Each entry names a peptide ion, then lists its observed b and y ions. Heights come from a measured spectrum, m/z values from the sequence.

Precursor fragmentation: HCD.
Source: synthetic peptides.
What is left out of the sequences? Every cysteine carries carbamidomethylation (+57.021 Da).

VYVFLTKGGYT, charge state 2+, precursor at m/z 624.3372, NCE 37
120.066	80	y1
263.139	999	b2
283.129	30	y2
362.207	180	b3
397.172	20	y4
525.267	350	y5
626.314	400	y6
739.398	270	y7
886.467	240	y8
985.535	70	y9
1148.599	10	y10

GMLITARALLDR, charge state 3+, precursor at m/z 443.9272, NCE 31
175.119	210	y1
189.069	110	b2
302.153	60	b3
403.230	20	y3
407.748	50	y7^2
458.272	480	y8^2
514.814	649	y9^2
516.314	10	y4
571.356	999	y10^2
587.351	30	y5
636.876	10	y11^2

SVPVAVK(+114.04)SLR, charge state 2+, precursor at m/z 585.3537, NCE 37
175.119	60	y1
187.108	50	b2
284.160	10	b3
288.203	20	y2
358.724	10	y5^2
375.235	70	y3
394.243	10	y6^2
443.777	20	y7^2
492.303	220	y8^2
617.373	200	y4
716.441	240	y5
787.478	999	y6
886.547	290	y7
983.600	420	y8

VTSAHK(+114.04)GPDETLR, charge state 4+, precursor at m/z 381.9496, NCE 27
175.119	350	y1
195.129	60	y3^2
201.123	210	b2
248.629	10	b5^2
288.203	549	y2
365.690	250	y6^2
389.251	999	y3
394.201	120	y7^2
442.225	170	y11^3
450.893	260	b12^3
475.908	420	y12^3
504.249	20	b9^2
515.270	160	y8^2
518.293	779	y4
583.799	310	y9^2
619.318	410	y10^2
633.320	460	y5
662.834	430	y11^2
675.836	40	b12^2
730.373	310	y6
787.394	589	y7
1029.532	130	y8

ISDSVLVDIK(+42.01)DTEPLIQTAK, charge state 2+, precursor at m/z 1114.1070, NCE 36
147.113	120	y1
201.123	220	b2
218.150	100	y2
316.150	200	b3
319.198	270	y3
403.182	230	b4
447.256	420	y4
502.251	529	b5
560.340	370	y5
615.335	130	b6
673.424	40	y6
714.403	40	b7
770.477	999	y7
829.430	40	b8
899.520	90	y8
1000.567	150	y9
1115.594	150	y10
1285.700	130	y11
1398.784	40	y12
1513.811	90	y13
1612.879	30	y14

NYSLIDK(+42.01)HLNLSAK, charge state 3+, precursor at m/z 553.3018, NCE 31
147.113	140	y1
218.150	110	y2
278.114	220	b2
305.182	180	y3
365.146	40	b3
391.730	70	y7^2
418.266	70	y4
476.782	360	y8^2
532.309	190	y5
534.296	450	y9^2
590.838	689	y10^2
645.393	240	y6
647.380	450	y11^2
690.896	999	y12^2
772.428	80	y13^2
782.452	310	y7
952.557	130	y8
1067.584	350	y9
1180.668	110	y10

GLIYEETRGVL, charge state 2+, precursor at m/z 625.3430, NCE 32
132.102	50	y1
171.113	150	b2
284.197	140	b3
444.293	30	y4
483.748	20	y8^2
545.341	170	y5
596.832	20	y10^2
674.383	260	y6
803.426	569	y7
962.494	50	b8
966.489	999	y8
1019.516	140	b9
1079.573	170	y9
1118.584	40	b10

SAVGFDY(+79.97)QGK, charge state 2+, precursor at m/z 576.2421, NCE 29
147.113	80	y1
159.076	240	b2
204.134	20	y2
258.145	90	b3
315.166	70	b4
332.193	20	y3
419.163	80	y6^2
447.673	20	y7^2
497.208	220	y8^2
575.223	90	y4
690.249	170	y5
820.291	20	b7
837.318	260	y6
894.339	999	y7
993.408	170	y8

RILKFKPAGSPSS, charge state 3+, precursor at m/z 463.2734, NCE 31
106.050	180	y1
193.082	10	y2
290.135	80	y3
329.724	10	b5^2
383.277	30	b3
393.771	80	b6^2
442.297	10	b7^2
477.816	20	b8^2
506.327	60	b9^2
511.371	40	b4
549.843	999	b10^2
598.369	20	b11^2
641.885	190	b12^2
658.440	30	b5
786.535	30	b6

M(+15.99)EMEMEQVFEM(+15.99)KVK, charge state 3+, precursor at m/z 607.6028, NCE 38
147.113	726	y1
246.181	333	y2
277.085	949	b2
374.276	353	y3
399.215	202	y6^2
408.126	878	b3
521.312	414	y4
537.168	949	b4
642.820	50	y10^2
650.354	484	y5
668.209	353	b5
797.251	151	b6
797.423	999	y6
896.491	383	y7
925.310	61	b7
1024.550	111	y8
1153.592	71	y9
1284.633	81	y10

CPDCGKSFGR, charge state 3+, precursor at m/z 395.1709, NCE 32
175.119	180	y1
232.140	210	y2
297.672	20	y5^2
326.182	70	y6^2
373.118	190	b3
379.209	340	y3
406.198	589	y7^2
463.711	500	y8^2
466.241	999	y4
512.237	500	y9^2
594.336	130	y5
651.357	400	y6
811.388	250	y7
926.415	290	y8

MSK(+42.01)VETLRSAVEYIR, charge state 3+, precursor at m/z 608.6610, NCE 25
175.119	20	y1
219.080	100	b2
389.185	150	b3
451.266	20	y3
488.254	60	b4
494.268	20	b8^2
497.277	40	y8^2
553.819	20	y9^2
573.303	20	b10^2
580.309	60	y4
604.343	150	y10^2
668.865	669	y11^2
679.377	60	y5
718.399	909	y12^2
803.452	639	y13^2
837.446	20	y7
846.968	999	y14^2

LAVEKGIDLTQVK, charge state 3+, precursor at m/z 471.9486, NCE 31
147.113	140	y1
185.128	350	b2
246.181	110	y2
284.197	10	b3
356.224	30	b7^2
374.240	60	y3
413.239	10	b4
475.287	170	y4
501.303	589	y9^2
565.824	290	y10^2
588.372	170	y5
598.356	50	b6
615.359	649	y11^2
650.877	999	y12^2
703.398	280	y6
816.483	90	y7
826.467	50	b8
873.504	599	y8
1001.599	160	y9
1130.642	70	y10

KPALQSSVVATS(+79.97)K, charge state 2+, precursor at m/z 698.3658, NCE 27
147.113	320	y1
226.155	789	b2
297.192	260	b3
314.111	320	y2
410.276	470	b4
415.159	220	y3
486.196	699	y4
491.290	70	b10^2
538.335	310	b5
625.367	100	b6
634.318	899	y12^2
712.399	110	b7
771.365	130	y7
811.467	509	b8
858.397	270	y8
910.536	939	b9
981.573	999	b10
986.455	150	y9
1082.620	500	b11
1099.539	280	y10
1170.577	589	y11
1249.619	80	b12
1267.629	390	y12